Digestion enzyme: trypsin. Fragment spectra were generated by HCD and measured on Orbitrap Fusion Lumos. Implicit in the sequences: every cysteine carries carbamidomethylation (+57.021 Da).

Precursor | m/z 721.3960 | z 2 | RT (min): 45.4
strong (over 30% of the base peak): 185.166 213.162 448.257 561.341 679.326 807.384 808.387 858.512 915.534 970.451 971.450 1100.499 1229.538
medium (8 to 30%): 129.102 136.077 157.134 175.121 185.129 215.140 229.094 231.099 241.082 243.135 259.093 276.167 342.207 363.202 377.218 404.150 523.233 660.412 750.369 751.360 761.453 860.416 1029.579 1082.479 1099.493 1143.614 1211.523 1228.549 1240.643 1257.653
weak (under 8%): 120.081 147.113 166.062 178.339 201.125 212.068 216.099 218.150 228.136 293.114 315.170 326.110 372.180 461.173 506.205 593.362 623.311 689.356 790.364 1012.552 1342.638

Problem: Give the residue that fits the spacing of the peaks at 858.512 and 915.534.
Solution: The observed gap, 57.022, agrees with the residue mass of glycine (G), 57.021.

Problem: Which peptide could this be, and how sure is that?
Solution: {"ALNNNGPTVIATTR": "secure"}

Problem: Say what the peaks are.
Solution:
157.13,a2
175.12,y1
185.13,b2
276.17,y2
377.22,y3
448.26,y4
561.34,y5
660.41,y6
761.45,y7
858.51,y8
915.53,y9
1012.55,y10-NH3
1029.58,y10
1143.61,y11
1240.64,y12-NH3
1257.65,y12